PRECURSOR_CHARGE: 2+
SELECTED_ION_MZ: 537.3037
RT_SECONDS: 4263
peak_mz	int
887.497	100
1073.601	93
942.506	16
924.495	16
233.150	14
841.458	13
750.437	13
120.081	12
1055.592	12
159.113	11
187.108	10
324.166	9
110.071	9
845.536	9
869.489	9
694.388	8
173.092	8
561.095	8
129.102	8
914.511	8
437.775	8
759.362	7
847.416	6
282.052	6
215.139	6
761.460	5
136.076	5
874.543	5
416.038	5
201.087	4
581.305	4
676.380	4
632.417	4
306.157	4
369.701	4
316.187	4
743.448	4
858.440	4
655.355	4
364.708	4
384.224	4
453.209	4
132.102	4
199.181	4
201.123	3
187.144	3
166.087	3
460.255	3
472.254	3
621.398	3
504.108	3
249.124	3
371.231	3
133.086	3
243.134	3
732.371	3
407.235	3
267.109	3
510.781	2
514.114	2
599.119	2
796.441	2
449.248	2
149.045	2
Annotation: 132.102: y1 +L, 233.150: y2 +T, 621.398: y5 +KIF, 750.437: y6 +E, 887.497: y7 +H, 187.108: b2 +SV, 324.166: b3 +H, 453.209: b4 +E, 581.305: b5 +K, 694.388: b6 +I, 841.458: b7 +F, 942.506: b8 +T, 215.139: y2-H2O, 869.489: y7-H2O, 306.157: b3-H2O, 676.380: b6-H2O, 924.495: b8-H2O, 159.113: a2, 914.511: a8, 1073.601: precursor, 249.124: int. FT, 267.109: int. HE, 371.231: int. EKI, 110.071: imm(H), 120.081: imm(F)
Assignment: SVHEKIFTL
Assignment confidence: 99%
PTMs: none; Formula: C50H80N12O14; Calculated monoisotopic mass: 1072.5917 Da; Error: +1.1 ppm; Bonds covered: 7 of 8; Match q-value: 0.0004; Taxon: Homo sapiens

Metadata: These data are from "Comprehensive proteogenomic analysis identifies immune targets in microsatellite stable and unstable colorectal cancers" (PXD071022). Organism: Homo sapiens. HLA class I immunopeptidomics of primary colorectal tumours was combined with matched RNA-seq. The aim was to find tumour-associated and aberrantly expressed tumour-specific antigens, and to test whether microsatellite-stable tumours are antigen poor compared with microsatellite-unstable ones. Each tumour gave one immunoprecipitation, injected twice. Sample conditions: material: primary tumor tissue (colon); clinical group: colorectal adenocarcinoma; extract: HLA class I peptides (W6/32 immunoprecipitation). The peptides were analyzed without enzymatic digestion. The data come from Orbitrap Ascend.